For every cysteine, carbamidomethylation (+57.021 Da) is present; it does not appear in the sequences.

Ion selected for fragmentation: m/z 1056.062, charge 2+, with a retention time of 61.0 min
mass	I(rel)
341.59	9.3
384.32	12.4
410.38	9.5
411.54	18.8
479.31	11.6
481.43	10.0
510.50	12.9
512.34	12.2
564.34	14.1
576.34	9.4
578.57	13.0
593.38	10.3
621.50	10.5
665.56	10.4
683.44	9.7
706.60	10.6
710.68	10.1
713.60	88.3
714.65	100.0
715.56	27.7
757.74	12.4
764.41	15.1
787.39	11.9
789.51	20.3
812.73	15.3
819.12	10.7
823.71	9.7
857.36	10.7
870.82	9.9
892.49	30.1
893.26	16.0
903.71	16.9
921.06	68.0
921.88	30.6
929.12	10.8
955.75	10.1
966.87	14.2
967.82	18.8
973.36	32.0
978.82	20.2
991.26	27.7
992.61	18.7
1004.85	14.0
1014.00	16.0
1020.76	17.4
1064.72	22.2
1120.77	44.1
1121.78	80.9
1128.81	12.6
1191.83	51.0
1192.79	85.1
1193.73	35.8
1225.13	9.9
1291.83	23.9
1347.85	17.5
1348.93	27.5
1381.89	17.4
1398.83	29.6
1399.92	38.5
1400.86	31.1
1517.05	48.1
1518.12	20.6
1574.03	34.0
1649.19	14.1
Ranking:
1. GDVGPIGPAGVAGPPGVPGIDGVR: fairly high
Chemical formula: C93H151N27O29 | Calculated monoisotopic mass: 2110.1171 Da
Ion assignments: y7 = 713.60, y13 = 1191.83, y12 = 1120.77, y20^2+ or a11 = 892.49, b17 = 1398.83, y15 = 1347.85, y8 = 812.73, b9 = 764.41, y10 = 966.87, b7-18 = 578.57, y18^2+ = 787.39, a8 or y15-18^2+ = 665.56

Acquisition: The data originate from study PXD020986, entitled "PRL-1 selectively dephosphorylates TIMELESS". The sample was prepared from Drosophila melanogaster. Experimental condition: strain: S2; material: cells, immunoprecipitated gel band. Protein digestion was performed with trypsin. Peptides were fragmented with CID and the spectra were recorded on LTQ Orbitrap Elite. Fragment tolerance: 0.5 m/z.